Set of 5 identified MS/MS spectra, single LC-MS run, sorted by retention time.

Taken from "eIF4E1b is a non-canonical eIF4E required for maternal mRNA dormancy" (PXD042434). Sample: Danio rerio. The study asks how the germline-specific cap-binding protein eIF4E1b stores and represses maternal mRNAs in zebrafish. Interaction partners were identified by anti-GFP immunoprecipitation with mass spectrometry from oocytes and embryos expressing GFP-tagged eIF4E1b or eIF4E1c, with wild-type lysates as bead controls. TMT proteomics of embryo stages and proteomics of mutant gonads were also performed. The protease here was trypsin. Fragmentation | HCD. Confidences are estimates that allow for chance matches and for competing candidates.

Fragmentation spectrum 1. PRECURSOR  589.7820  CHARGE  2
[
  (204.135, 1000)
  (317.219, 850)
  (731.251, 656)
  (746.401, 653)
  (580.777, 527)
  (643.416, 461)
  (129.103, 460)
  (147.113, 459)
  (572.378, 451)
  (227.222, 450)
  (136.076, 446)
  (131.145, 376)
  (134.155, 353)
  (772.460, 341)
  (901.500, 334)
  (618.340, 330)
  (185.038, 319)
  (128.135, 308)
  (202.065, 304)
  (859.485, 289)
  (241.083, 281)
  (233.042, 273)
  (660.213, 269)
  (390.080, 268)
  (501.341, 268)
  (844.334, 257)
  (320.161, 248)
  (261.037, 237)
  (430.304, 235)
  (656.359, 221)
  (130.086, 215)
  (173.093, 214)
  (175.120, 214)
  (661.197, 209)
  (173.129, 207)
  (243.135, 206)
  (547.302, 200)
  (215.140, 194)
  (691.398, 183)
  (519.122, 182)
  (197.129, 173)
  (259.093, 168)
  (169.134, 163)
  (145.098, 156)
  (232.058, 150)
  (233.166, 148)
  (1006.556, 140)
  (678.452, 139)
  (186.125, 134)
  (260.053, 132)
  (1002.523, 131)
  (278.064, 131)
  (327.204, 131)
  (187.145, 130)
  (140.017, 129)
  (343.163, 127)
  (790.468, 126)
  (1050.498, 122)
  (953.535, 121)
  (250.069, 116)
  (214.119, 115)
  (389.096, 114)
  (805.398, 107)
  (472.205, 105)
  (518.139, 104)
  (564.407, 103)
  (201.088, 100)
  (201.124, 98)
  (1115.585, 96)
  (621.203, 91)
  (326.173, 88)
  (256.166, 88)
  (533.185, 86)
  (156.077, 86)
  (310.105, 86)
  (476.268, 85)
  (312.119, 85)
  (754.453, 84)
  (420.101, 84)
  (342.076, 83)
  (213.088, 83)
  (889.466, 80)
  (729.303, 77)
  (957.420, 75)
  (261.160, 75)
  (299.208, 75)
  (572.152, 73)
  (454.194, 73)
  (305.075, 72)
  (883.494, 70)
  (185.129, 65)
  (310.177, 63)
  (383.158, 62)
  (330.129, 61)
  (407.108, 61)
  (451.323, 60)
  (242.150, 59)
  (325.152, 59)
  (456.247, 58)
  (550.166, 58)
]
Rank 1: QC[+45.9877]EEAAAILGK (prob. 90%)
Interpreted peaks: 129.103 -> y1-18, 130.086 -> y1-17, 147.113 -> y1, 173.093 -> int(EA-28), 185.129 -> int(AI), 186.125 -> y2-18, 201.088 -> int(EA), 204.135 -> y2, 214.119 -> int(AAA), 241.083 -> int(EE-18), 250.069 -> a2, 256.166 -> int(AAI), 259.093 -> int(EE), 260.053 -> b2-18, 261.037 -> b2-17, 278.064 -> b2, 299.208 -> y3-18, 312.119 -> int(EEA-18), 317.219 -> y3, 327.204 -> int(AAAI), 330.129 -> int(EEA), 343.163 -> int(EAAA), 389.096 -> b3-18, 390.080 -> b3-17, 407.108 -> b3, 430.304 -> y4, 501.341 -> y5, 518.139 -> b4-18, 519.122 -> b4-17, 572.378 -> y6, 580.777 -> precursor-18^2+, 643.416 -> y7, 660.213 -> b6-18, 661.197 -> b6-17, 731.251 -> b7-18, 754.453 -> y8-18, 772.460 -> y8, 844.334 -> b8-18, 883.494 -> y9-18, 901.500 -> y9, 957.420 -> b9-18, 1050.498 -> y10

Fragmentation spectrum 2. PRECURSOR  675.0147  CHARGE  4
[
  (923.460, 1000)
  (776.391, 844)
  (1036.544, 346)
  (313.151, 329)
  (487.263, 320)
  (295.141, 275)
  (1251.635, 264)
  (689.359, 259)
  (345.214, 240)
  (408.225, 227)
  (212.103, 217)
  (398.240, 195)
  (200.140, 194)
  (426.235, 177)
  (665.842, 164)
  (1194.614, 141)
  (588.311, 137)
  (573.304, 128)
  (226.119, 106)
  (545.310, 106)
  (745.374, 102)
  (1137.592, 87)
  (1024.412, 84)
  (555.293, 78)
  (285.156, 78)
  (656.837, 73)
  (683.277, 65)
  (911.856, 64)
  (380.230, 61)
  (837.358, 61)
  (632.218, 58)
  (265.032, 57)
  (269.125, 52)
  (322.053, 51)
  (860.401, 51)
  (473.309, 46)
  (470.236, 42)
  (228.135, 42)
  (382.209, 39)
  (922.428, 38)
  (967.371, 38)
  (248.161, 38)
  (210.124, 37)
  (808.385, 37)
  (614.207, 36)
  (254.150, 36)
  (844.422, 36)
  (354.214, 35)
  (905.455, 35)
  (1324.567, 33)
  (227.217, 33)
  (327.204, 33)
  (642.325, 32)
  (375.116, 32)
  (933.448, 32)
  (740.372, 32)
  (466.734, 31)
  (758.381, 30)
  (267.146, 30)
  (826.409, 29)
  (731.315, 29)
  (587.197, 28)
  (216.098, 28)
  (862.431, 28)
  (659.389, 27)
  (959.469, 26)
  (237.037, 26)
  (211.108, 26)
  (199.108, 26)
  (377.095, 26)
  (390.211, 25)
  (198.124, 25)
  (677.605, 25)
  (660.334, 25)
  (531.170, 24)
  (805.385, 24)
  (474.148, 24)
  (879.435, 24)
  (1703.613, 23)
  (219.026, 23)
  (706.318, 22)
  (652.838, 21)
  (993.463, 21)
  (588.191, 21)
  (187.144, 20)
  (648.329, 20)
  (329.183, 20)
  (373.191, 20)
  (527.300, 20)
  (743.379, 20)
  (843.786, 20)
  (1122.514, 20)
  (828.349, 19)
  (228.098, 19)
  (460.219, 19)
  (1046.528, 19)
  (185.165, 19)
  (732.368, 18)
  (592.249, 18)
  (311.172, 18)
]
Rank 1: QVC[+45.9877]DGTPQC[+45.9877]PDHSDEANC[+45.9877]WKPTK (prob. 90%)
Interpreted peaks: 200.140 -> a2, 210.124 -> b2-18, 211.108 -> b2-17, 228.135 -> b2, 248.161 -> y2, 327.204 -> y3-18, 345.214 -> y3, 473.309 -> y4, 474.148 -> b4-18, 531.170 -> b5-18, 632.218 -> b6-18, 659.389 -> y5, 683.277 -> y17^3+, 731.315 -> y12^2+, 808.385 -> y6, 828.349 -> y14-18^2+, 837.358 -> y14^2+, 843.786 -> b15-18^2+, 911.856 -> y15^2+, 922.428 -> y7, 967.371 -> y16-17^2+, 993.463 -> y8, 1024.412 -> y17^2+, 1122.514 -> y9, 1324.567 -> y11

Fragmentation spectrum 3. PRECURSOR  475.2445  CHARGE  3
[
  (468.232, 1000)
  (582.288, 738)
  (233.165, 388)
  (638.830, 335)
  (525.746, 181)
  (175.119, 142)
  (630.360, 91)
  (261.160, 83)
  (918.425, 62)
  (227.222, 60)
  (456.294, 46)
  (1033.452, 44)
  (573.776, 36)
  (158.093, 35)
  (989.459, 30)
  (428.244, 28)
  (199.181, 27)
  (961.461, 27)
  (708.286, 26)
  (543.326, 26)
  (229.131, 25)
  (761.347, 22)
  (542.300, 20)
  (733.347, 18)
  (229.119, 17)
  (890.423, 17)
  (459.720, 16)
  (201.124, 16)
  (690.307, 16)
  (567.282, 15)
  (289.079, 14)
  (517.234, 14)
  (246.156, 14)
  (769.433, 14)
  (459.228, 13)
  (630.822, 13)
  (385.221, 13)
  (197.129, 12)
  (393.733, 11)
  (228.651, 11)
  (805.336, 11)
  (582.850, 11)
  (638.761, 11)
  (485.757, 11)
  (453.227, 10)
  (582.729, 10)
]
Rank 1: FLLDC[+45.9877]RSSPLAR (prob. 90%)
Interpreted peaks: 158.093 -> y1-17, 175.119 -> y1, 201.124 -> int(LD-28), 228.651 -> y4^2+, 229.119 -> int(LD), 229.131 -> y2-17, 233.165 -> a2, 246.156 -> y2, 261.160 -> b2, 385.221 -> y7-17^2+, 393.733 -> y7^2+, 456.294 -> y4, 459.228 -> y8-18^2+, 459.720 -> y8-17^2+, 468.232 -> y8^2+, 517.234 -> y9-17^2+, 525.746 -> y9^2+, 543.326 -> y5, 573.776 -> y10-17^2+, 582.288 -> y10^2+, 630.360 -> y6, 638.830 -> y11^2+, 769.433 -> y7-17, 918.425 -> y8-17, 1033.452 -> y9-17

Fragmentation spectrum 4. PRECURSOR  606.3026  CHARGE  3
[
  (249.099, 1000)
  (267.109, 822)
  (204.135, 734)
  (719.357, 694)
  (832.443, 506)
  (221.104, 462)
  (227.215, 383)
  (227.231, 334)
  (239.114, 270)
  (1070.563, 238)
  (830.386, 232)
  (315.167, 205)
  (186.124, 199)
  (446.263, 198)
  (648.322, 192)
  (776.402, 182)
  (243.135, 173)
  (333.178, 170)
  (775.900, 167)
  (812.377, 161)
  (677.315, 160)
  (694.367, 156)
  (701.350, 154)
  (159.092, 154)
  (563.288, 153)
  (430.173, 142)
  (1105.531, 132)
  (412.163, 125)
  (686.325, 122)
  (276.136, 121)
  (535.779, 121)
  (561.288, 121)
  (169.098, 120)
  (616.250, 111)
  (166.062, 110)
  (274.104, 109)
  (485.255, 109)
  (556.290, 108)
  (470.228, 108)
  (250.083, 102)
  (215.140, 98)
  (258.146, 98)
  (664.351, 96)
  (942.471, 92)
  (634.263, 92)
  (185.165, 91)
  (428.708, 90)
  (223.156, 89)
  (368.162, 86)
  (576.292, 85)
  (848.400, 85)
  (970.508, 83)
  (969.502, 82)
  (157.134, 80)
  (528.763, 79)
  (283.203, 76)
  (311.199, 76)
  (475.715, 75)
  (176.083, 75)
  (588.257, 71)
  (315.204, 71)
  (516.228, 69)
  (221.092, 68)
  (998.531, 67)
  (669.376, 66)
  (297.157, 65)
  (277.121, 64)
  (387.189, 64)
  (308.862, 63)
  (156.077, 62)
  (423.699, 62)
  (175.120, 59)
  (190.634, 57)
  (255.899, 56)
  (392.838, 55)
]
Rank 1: EHYGFLTHLASDLEGK (prob. 99%)
Interpreted peaks: 186.124 -> y2-18, 204.135 -> y2, 215.140 -> int(LT), 221.092 -> int(YG), 239.114 -> a2, 243.135 -> int(LE), 249.099 -> b2-18, 267.109 -> b2, 274.104 -> int(ASD), 315.167 -> y3-18, 333.178 -> y3, 368.162 -> int(YGF), 387.189 -> int(LASD), 412.163 -> b3-18, 430.173 -> b3, 446.263 -> y4, 485.255 -> y9^2+, 535.779 -> y10^2+, 561.288 -> y5, 563.288 -> y15^3+, 576.292 -> b10-18^2+, 616.250 -> b5-18, 634.263 -> b5, 648.322 -> y6, 677.315 -> b12-18^2+, 686.325 -> b12^2+, 694.367 -> y13^2+, 701.350 -> y7-18, 719.357 -> y7, 775.900 -> y14^2+, 776.402 -> y14^2+ isotope, 830.386 -> b7-18, 832.443 -> y8, 848.400 -> b7, 969.502 -> y9, 970.508 -> y9 isotope

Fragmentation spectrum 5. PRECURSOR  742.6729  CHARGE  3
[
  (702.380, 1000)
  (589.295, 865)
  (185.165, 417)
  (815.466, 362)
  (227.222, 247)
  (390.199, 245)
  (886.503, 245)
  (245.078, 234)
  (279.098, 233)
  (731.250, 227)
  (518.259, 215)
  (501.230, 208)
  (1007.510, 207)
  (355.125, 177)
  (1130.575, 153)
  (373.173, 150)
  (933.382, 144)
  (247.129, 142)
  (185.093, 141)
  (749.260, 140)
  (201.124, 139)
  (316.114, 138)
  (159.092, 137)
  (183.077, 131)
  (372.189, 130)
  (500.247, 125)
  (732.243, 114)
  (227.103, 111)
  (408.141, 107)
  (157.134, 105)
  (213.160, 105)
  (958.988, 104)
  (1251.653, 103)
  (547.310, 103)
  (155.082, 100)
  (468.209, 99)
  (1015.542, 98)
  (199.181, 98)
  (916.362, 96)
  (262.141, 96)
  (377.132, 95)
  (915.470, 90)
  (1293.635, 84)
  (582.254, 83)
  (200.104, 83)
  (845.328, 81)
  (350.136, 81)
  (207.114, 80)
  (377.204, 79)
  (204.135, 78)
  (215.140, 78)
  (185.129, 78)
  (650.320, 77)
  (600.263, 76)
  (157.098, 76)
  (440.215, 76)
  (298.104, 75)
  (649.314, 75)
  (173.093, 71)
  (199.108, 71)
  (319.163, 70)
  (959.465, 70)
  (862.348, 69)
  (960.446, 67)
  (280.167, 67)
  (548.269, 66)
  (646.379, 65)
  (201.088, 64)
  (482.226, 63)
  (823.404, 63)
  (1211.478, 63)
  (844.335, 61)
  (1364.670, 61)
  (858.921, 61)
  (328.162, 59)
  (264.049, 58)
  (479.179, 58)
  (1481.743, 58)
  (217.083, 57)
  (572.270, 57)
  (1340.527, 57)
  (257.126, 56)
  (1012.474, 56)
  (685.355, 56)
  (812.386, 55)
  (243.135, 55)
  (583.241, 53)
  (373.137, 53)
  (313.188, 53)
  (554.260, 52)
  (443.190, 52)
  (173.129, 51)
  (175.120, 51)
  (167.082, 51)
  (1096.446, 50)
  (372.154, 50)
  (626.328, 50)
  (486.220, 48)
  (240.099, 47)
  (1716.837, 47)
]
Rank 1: EADGLNC[+45.9877]LAYDEAIIAQQDK (prob. 90%)
Interpreted peaks: 157.134 -> int(LA-28), 173.093 -> a2, 183.077 -> b2-18, 185.129 -> int(LA), 200.104 -> int(AQ), 201.088 -> b2, 217.083 -> int(DE-28), 245.078 -> int(DE), 257.126 -> int(QQ), 262.141 -> y2, 264.049 -> int(NC[+45.9877]), 279.098 -> int(YD), 298.104 -> b3-18, 313.188 -> int(IAQ), 316.114 -> b3, 328.162 -> int(AQQ), 350.136 -> int(AYD), 355.125 -> b4-18, 372.154 -> int(QQD), 372.189 -> y3-18, 373.137 -> b4, 373.173 -> y3-17, 377.132 -> int(LNC[+45.9877]), 390.199 -> y3, 408.141 -> int(YDE), 443.190 -> int(AQQD), 468.209 -> b5-18, 479.179 -> int(AYDE), 486.220 -> b5, 500.247 -> y4-18, 501.230 -> y4-17, 518.259 -> y4, 572.270 -> y5-17, 582.254 -> b6-18, 583.241 -> b6-17, 589.295 -> y5, 600.263 -> b6, 685.355 -> y6-17, 702.380 -> y6, 731.250 -> b7-18, 749.260 -> b7, 815.466 -> y7, 844.335 -> b8-18, 845.328 -> b8-17, 862.348 -> b8, 886.503 -> y8, 916.362 -> b9-17, 933.382 -> b9, 1015.542 -> y9, 1096.446 -> b10, 1130.575 -> y10, 1211.478 -> b11, 1293.635 -> y11, 1340.527 -> b12, 1364.670 -> y12
Probable co-eluting peptide: LVGPESLANIGDVFYTGTADGK (3+, m/z 742.05): 204.135 -> y2, 213.160 -> b2, 319.163 -> y3, 548.269 -> y6, 649.314 -> y7, 812.386 -> y8